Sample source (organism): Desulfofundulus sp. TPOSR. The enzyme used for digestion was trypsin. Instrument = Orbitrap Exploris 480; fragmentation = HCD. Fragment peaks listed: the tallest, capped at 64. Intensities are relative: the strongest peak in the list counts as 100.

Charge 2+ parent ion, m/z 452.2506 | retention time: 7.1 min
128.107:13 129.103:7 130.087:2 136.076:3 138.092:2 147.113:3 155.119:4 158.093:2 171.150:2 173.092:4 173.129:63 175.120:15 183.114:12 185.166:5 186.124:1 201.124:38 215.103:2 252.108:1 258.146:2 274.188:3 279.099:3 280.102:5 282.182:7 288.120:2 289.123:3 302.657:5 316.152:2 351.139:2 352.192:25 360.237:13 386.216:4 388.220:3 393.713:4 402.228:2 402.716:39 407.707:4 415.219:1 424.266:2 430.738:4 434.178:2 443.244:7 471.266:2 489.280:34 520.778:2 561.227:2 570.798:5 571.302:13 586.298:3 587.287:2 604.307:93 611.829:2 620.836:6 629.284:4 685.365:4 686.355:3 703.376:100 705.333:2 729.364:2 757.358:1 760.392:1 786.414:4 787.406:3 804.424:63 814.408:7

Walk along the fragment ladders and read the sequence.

Given a precursor m/z of 452.2506 and a charge of 2+, the neutral mass equals 902.487 Da.

Reading from the C-terminal end, the y series starts at water plus a proton (19.018):
y1 175.120: +156.102 = R
y3 360.237: +185.117 = a gap, perhaps G + K
y4 489.280: +129.043 = E
y5 604.307: +115.027 = D
y6 703.376: +99.069 = V
y7 804.424: +101.048 = T
Last y ion to MH+: 99.07 = V

Start at 1.007 (a proton) and follow the b series from the N-terminus:
b2 201.124: +200.117 = a gap, perhaps L/I + S, or T + V
b4 415.219: +214.095 = a gap, perhaps D + V

These steps get as far as VTVDE<185.117>R, leaving the gaps open.

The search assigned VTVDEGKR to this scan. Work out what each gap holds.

185.117 Da is GK, whose residues add up to 185.116.
Its calculated mass is 902.482 Da, and the precursor gives 902.487.

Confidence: 99%
Peaks accounted for: 175.12 y1 | 360.24 y3 | 489.28 y4 | 604.31 y5 | 302.66 y5^2 | 703.38 y6 | 352.19 y6^2 | 804.42 y7 | 402.72 y7^2 | 201.12 b2 | 415.22 b4 | 158.09 y1-17 | 471.27 y4-18 | 586.30 y5-18 | 587.29 y5-17 | 685.37 y6-18 | 686.36 y6-17 | 786.41 y7-18 | 393.71 y7-18^2 | 183.11 b2-18 | 282.18 b3-18 | 173.13 a2 | 443.24 prec-18^2 | 186.12 int. GK | 215.10 int. VD | 316.15 int. TVD